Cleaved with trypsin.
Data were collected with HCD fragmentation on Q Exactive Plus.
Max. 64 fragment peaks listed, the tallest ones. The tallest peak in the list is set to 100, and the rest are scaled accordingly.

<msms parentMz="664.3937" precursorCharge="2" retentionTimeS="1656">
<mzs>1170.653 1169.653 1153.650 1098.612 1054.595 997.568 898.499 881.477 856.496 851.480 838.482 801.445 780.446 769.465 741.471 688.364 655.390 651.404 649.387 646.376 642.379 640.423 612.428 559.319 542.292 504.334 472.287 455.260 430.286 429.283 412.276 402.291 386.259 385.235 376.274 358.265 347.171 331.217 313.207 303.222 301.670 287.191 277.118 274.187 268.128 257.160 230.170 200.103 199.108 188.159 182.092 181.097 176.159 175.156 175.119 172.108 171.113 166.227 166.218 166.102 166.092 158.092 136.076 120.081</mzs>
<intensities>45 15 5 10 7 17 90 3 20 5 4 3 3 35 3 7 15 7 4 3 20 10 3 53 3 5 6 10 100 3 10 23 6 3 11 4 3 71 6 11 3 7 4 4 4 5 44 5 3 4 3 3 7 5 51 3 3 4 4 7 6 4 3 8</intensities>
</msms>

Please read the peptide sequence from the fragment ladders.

In neutral form, the 2+ precursor at m/z 664.3937 has a mass of 1326.773 Da.

y series, C-terminal residue first, counted from water plus a proton (19.018):
y1 175.119: +156.101 = R
y2 274.187: +99.068 = V
y4 472.287: +198.100 = a gap consistent with P + T
y5 559.319: +87.032 = S
y6 688.364: +129.045 = E
y7 801.445: +113.081 = L/I
y8 898.499: +97.054 = P
y9 997.568: +99.069 = V
The gap from the last y ion to the whole peptide (MH+) is 330.21, which corresponds to T with the terminal +229.16

b series, N-terminal residue first, counted from a proton (1.007):
b1 331.217: +330.210 = T with the terminal +229.16
b2 430.286: +99.069 = V
b4 640.423: +210.137 = a gap consistent with L/I + P
b5 769.465: +129.042 = E
b6 856.496: +87.031 = S
b8 1054.595: +198.099 = a gap consistent with P + T
Last b -> MH+ - H2O (whole peptide): 255.17 = a gap consistent with R + V

Combined: [+229.1629]-TVPLES<gap 198.099>VR. These steps give only the mass of each gap. L is written for L/I.

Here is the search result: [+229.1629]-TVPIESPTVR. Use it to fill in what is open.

198.099 Da is PT, whose residues add up to 198.100.
The whole peptide comes to 1326.771 Da, against 1326.773 measured.

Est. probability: 0.99
Peak assignments:
175.12: y1
274.19: y2
472.29: y4
559.32: y5
688.36: y6
801.45: y7
898.50: y8
997.57: y9
331.22: b1
430.29: b2
640.42: b4
769.47: b5
856.50: b6
1054.60: b8
158.09: y1-NH3
257.16: y2-NH3
455.26: y4-NH3
542.29: y5-NH3
881.48: y8-NH3
412.28: b2-H2O
838.48: b6-H2O
303.22: a1
402.29: a2
612.43: a4
741.47: a5
655.39: precursor-H2O++
171.11: internal PT-CO
181.10: internal PT-H2O
199.11: internal PT
230.17: whole tag